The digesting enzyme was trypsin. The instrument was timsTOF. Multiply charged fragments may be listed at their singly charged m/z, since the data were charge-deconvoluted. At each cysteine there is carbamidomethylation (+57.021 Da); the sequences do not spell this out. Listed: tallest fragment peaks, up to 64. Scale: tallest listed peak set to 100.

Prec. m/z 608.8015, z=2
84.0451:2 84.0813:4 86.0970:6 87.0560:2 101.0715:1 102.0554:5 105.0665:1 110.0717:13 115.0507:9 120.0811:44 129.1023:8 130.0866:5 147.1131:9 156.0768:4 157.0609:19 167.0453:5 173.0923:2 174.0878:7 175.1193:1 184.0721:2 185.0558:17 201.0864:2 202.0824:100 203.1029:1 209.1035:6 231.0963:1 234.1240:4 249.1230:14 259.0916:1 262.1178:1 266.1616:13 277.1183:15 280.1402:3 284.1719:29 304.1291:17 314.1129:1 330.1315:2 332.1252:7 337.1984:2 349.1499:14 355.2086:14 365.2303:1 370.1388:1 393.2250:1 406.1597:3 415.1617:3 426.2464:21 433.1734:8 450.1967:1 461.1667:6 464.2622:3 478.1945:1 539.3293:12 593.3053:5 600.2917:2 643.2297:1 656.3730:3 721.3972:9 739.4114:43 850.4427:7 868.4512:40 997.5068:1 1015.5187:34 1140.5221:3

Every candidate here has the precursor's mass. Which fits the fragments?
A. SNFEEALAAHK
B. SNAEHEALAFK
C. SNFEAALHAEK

Result: A, SNFEEALAAHK.

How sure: confident, 99%
Annotated peaks:
| m/z | ion |
|---|---|
| 202.0824 | b2 |
| 120.0811 | imm F |
| 739.4114 | y7 |
| 868.4512 | y8 |
| 1015.5187 | y9 |
| 284.1719 | y2 |
| 426.2464 | y4 |
| 185.0558 | b2-NH3 |
| 277.1183 | internal FE |
| 349.1499 | b3 |
| 355.2086 | y3 |
| 249.1230 | internal FE-CO |
| 110.0717 | imm H |
| 266.1616 | y2-H2O |
| 539.3293 | y5 |
| 721.3972 | y7-H2O |
| 147.1131 | y1 |
| 129.1023 | y1-H2O |
| 332.1252 | b3-NH3 |
| 174.0878 | a2 |
| 850.4427 | y8-H2O |
| 209.1035 | internal AH |
| 461.1667 | b4-NH3 |
| 86.0970 | imm L/I |
| 130.0866 | y1-NH3 |
| 102.0554 | imm E |
| 234.1240 | internal NF-CO |
| 84.0813 | imm K-NH3 |
| 406.1597 | internal FEE |
| 280.1402 | internal AAH |
| 600.2917 | precursor-NH3++ |
| 201.0864 | internal EA |
| 330.1315 | internal EEA |
| 173.0923 | internal EA-CO |
| 337.1984 | y3-H2O |
| 84.0451 | imm E-H2O |
| 87.0560 | imm N |
| 184.0721 | b2-H2O |
| 478.1945 | b4 |
| 393.2250 | internal LAAH |
| 997.5068 | y9-H2O |
| 262.1178 | internal NF |
| 450.1967 | a4 |
| 259.0916 | internal EE |
| 231.0963 | internal EE-CO |